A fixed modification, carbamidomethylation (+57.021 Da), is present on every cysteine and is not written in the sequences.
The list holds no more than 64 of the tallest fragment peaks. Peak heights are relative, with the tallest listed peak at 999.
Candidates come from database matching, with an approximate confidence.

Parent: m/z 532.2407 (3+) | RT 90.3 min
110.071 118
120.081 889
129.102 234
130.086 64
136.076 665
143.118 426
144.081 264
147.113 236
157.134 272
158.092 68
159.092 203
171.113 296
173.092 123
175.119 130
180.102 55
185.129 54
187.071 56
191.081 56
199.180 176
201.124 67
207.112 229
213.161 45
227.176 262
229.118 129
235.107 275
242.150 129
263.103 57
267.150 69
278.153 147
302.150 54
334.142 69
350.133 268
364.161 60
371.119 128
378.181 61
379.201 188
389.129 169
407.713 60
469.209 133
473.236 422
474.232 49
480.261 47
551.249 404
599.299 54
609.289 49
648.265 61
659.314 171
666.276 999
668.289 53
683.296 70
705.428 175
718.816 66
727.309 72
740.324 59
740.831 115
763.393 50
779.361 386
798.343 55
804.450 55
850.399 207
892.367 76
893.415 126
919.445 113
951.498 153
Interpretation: YADFFTAIDGDTMK
Probability: 0.99
Theoretical neutral mass: 1593.7021 Da
Bond coverage: 9 of 13
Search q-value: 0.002
Neutral mass: 1593.700 Da
Order not fixed by the main ion series: Y1-A2, F4-T6, G10-D11
Identified fragments:
* 666.276 = y_6
* 120.081 = imm(F)
* 136.076 = imm(Y)
* 551.249 = y_5
* 779.361 = y_7
* 235.107 = b_2
* 157.134 = internal AI-28
* 350.133 = b_3
* 147.113 = y_1
* 129.102 = y_1-18
* 207.112 = a_2
* 850.399 = y_8
* 379.201 = y_3
* 389.129 = internal DGDT
* 278.153 = y_2
* 229.118 = internal ID
* 173.092 = internal TA
* 727.309 = b_6-18
* 334.142 = internal ADF
* 201.124 = internal ID-28
* 130.086 = y_1-17
* 648.265 = y_6-18
* 263.103 = internal DF
* 187.071 = internal AD
* 798.343 = b_7-18
* 185.129 = internal AI

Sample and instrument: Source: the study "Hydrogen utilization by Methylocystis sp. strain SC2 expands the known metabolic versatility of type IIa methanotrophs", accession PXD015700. The sample was obtained from Methylocystis hydrogenophila. Sample details: strain: SC2; material: cells. Digestion: trypsin. Instrument | Q Exactive.